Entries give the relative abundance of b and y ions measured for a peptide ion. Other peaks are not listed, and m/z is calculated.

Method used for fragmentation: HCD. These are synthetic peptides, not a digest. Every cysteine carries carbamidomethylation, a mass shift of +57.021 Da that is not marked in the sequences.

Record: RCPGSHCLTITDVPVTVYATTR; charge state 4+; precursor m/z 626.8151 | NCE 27
175.119	5	y1
377.214	6	y3
414.192	4	b3
448.251	16	y4
466.880	2	b12^3
484.713	4	b8^2
504.280	20	y9^2
535.237	10	b9^2
591.779	10	b10^2
598.959	3	b16^3
611.315	41	y5
642.303	6	b11^2
699.816	100	b12^2
710.383	17	y6
749.350	58	b13^2
777.380	3	b21^3
811.431	41	y7
847.411	7	b15^2
897.935	3	b16^2
910.499	8	y8
1007.552	14	y9

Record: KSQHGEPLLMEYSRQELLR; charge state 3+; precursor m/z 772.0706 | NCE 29
175.119	61	y1
216.134	5	b2
288.203	11	y2
344.193	9	b3
401.287	8	y3
481.252	16	b4
495.772	9	b9^2
532.796	6	y8^2
667.316	11	b6
719.380	7	y11^2
764.369	8	b7
824.448	76	y13^2
888.969	13	y14^2
917.480	100	y15^2
986.009	74	y16^2
1070.546	13	b18^2
1093.555	38	y18^2

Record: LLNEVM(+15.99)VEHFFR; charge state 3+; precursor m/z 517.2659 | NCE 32
175.119	22	y1
227.175	57	b2
303.661	6	y4^2
322.187	27	y2
341.218	7	b3
368.182	4	y5^2
417.716	11	y6^2
469.256	45	y3
470.261	13	b4
491.234	48	y7^2
540.768	75	y8^2
541.271	42	b9^2
605.290	28	y9^2
606.315	86	y4
662.311	100	y10^2
716.365	1	b6
718.853	27	y11^2
735.357	92	y5
834.426	89	y6
981.461	72	y7
1080.530	29	y8
1081.535	15	b9
1209.572	4	y9

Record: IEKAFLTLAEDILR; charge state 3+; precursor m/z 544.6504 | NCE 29
175.119	10	y1
243.134	9	b2
258.661	1	y4^2
288.203	10	y2
323.182	2	y5^2
351.713	2	b6^2
358.701	9	y6^2
371.229	2	b3
401.287	15	y3
402.237	11	b7^2
415.243	10	y7^2
442.266	2	b4
458.779	10	b8^2
465.766	2	y8^2
494.297	3	b9^2
516.314	45	y4
558.819	1	b10^2
589.334	6	b5
616.332	1	b11^2
645.357	74	y5
695.409	7	y12^2
702.419	11	b6
716.394	100	y6
759.930	5	y13^2
803.466	29	b7
829.478	23	y7
916.550	7	b8
930.525	7	y8
987.587	2	b9
1043.609	1	y9
1190.678	1	y10
1231.657	1	b11
1261.715	1	y11

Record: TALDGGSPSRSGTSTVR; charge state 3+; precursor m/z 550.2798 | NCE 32
173.092	34	b2
175.119	6	y1
286.176	4	b3
401.203	3	b4
458.225	1	b5
524.281	10	y10^2
567.797	4	y11^2
594.286	1	b13^2
596.307	8	y12^2
624.818	69	y13^2
682.332	100	y14^2
699.331	3	b8
707.368	2	y7
738.874	79	y15^2
774.392	8	y16^2

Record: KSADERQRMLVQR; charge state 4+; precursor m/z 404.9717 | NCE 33
175.119	30	y1
201.627	1	y3^2
216.134	1	b2
303.178	8	y2
362.882	10	y8^3
368.186	1	b9^3
402.198	3	b4
402.246	7	y3
405.896	90	y9^3
408.204	1	b7^2
444.238	3	y10^3
465.769	4	y7^2
467.918	7	y11^3
486.254	1	b8^2
496.928	100	y12^3
515.330	4	y4
551.775	1	b9^2
608.341	1	y9^2
646.370	3	y5
657.851	7	b11^2

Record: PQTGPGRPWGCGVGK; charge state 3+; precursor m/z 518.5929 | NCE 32
147.113	25	y1
204.134	22	y2
226.119	43	b2
327.166	8	b3
481.241	4	b5
538.262	5	b6
585.795	16	y11^2
614.306	33	y12^2
626.288	7	b12^2
664.830	100	y13^2
728.859	35	y14^2
860.408	6	y8

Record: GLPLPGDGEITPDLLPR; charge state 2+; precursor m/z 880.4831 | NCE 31
171.113	3	b2
175.119	4	y1
268.166	24	b3
272.172	5	y2
381.250	3	b4
385.256	2	y3
498.340	7	y4
690.362	100	y13^2
710.420	10	y6
746.904	2	y14^2
795.430	16	y15^2
811.467	11	y7
924.551	9	y8
1053.594	2	y9
1110.615	9	y10
1225.642	5	y11
1282.664	5	y12
1379.717	49	y13
1492.801	2	y14
1589.853	2	y15

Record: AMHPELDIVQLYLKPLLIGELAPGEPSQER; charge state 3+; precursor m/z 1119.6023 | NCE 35
175.119	12	y1
340.144	100	b3
437.197	3	b4
450.215	5	y8^2
454.221	6	b8^2
503.755	13	b9^2
566.239	10	b5
567.784	16	b10^2
616.305	50	y5
624.326	8	b11^2
679.323	9	b6
705.858	2	b12^2
745.348	3	y6
762.400	2	b13^2
794.350	24	b7
802.369	6	y7
826.447	2	b14^2
853.460	4	y16^2
899.422	91	y8
907.434	37	b8
917.507	7	y17^2
970.459	36	y9
974.049	3	y18^2
1006.503	31	b9
1055.581	3	y19^2
1083.543	22	y10
1134.561	35	b10
1212.585	10	y11
1247.645	24	b11
1269.607	58	y12
1382.691	32	y13
1410.709	20	b12
1495.775	15	y14
1509.332	11	y27^2
1523.793	12	b13
1608.859	5	y15
1651.888	2	b14
1705.912	62	y16
1834.007	8	y17
1947.091	3	y18

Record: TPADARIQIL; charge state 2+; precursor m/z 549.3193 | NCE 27
132.102	8	y1
199.108	22	b2
245.186	16	y2
270.145	9	b3
306.659	1	b6^2
373.245	2	y3
385.172	7	b4
427.230	49	b8^2
456.209	2	b5
483.772	39	b9^2
486.329	1	y4
498.795	100	y9^2
612.310	3	b6
642.430	5	y5
713.467	21	y6
725.394	6	b7
828.494	32	y7
853.453	33	b8
899.531	57	y8
966.537	8	b9
996.584	10	y9

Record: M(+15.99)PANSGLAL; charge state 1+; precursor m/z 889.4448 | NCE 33
132.102	2	y1
203.139	16	y2
245.095	100	b2
316.133	75	b3
430.175	51	b4
460.277	4	y5
517.208	28	b5
574.229	29	b6
574.320	11	y6
687.313	30	b7
742.409	23	y8
758.350	14	b8

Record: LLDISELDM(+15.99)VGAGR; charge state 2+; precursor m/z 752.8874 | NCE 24
175.119	3	y1
227.175	24	b2
232.140	12	y2
303.178	8	y3
342.202	75	b3
360.199	31	y4
455.286	13	b4
459.267	9	y5
482.232	1	y9^2
525.748	7	y10^2
542.318	8	b5
582.290	6	y11^2
606.303	10	y6
639.803	7	y12^2
671.361	12	b6
696.345	6	y13^2
721.330	39	y7
784.445	6	b7
834.414	34	y8
899.472	6	b8
963.456	31	y9
1046.507	4	b9
1050.488	100	y10
1145.576	7	b10
1163.573	17	y11
1202.597	2	b11
1273.634	2	b12
1278.599	46	y12
1330.656	1	b13
1391.683	1	y13

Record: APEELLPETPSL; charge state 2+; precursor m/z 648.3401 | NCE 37
132.102	8	y1
169.097	7	b2
219.134	26	y2
298.140	9	b3
316.187	100	y3
417.234	15	y4
427.182	15	b4
540.266	25	b5
643.330	10	y6
653.350	28	b6